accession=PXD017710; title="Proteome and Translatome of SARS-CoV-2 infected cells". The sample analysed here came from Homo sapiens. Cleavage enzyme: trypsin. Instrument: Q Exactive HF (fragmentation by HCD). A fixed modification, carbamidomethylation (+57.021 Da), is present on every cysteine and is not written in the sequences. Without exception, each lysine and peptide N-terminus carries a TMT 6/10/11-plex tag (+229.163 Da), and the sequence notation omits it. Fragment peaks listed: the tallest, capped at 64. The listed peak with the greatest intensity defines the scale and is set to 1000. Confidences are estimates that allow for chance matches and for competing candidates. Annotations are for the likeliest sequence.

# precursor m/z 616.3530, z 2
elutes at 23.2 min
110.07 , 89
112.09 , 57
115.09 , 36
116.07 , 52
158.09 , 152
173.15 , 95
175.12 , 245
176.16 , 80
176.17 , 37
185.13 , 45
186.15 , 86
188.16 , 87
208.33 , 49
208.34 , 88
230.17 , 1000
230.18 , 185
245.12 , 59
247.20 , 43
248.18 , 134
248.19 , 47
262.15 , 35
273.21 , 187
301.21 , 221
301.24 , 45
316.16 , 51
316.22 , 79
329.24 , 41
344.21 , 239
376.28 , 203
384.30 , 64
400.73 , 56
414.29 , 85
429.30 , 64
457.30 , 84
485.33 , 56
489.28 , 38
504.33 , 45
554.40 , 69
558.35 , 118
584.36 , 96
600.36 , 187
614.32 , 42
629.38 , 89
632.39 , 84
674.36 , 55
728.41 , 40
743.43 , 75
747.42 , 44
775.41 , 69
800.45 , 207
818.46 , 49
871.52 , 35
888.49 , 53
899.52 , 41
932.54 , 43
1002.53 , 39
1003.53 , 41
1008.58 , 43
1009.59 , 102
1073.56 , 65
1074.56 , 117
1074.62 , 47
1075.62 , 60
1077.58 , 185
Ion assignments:
y1	175.12
y2	262.15
y5	489.28
y7	674.36
y8	775.41
y9	888.49
b1	344.21
b2	457.30
b3	558.35
b4	629.38
b5	743.43
b6	800.45
b7	899.52
y1-NH3	158.09
y2-NH3	245.12
y3-NH3	316.16
a1	316.22
a2	429.30
a7	871.52
R-NH3 immonium	112.09
tag ion	230.17
Potential peptides:
1. NLTANGVASR (0.99)
Modified residues: only the fixed ones | Formula: C48[13C]4H91N16[15N]O17 | Calculated monoisotopic mass: 1230.6883 Da | Backbone bonds with an ion: 9 of 9 | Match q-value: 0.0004 | Organism: Homo sapiens | Measured neutral mass: 1230.691 Da | Stretches of unproven order: none